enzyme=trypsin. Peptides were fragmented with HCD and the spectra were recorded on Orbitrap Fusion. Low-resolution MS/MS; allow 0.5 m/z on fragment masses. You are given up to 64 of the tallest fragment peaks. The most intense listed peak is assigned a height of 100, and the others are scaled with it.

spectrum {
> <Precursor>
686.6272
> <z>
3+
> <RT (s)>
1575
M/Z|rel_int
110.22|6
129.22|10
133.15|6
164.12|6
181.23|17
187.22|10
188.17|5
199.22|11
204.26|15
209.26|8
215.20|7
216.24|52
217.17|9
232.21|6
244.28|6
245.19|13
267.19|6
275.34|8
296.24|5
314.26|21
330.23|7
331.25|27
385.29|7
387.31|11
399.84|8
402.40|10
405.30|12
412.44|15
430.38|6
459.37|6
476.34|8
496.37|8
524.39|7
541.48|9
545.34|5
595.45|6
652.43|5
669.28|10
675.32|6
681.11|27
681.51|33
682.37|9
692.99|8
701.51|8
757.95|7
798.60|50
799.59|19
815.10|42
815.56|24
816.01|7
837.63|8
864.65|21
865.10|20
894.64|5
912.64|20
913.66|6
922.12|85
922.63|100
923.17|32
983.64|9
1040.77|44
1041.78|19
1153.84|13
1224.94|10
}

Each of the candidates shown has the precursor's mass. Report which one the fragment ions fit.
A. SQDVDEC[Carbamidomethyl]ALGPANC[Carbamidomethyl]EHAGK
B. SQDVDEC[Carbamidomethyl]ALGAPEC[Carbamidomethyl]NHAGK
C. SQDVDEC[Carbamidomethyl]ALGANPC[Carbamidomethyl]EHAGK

C; SQDVDEC[Carbamidomethyl]ALGANPC[Carbamidomethyl]EHAGK.

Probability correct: 0.99
Peak assignments: 204.26 -> y2 | 275.34 -> y3 | 412.44 -> y4 | 541.48 -> y5 | 701.51 -> y6 | 798.60 -> y7 | 399.84 -> y7++ | 912.64 -> y8 | 983.64 -> y9 | 1040.77 -> y10 | 1153.84 -> y11 | 1224.94 -> y12 | 692.99 -> y13++ | 815.10 -> y15++ | 864.65 -> y16++ | 922.12 -> y17++ | 216.24 -> b2 | 331.25 -> b3 | 430.38 -> b4 | 545.34 -> b5 | 129.22 -> y1-H2O | 187.22 -> y2-NH3 | 524.39 -> y5-NH3 | 894.64 -> y8-H2O | 199.22 -> b2-NH3 | 314.26 -> b3-NH3 | 402.40 -> a4 | 681.11 -> precursor-H2O+++ | 110.22 -> immonium H | 799.59 -> y7 iso1 | 913.66 -> y8 iso1 | 1041.78 -> y10 iso1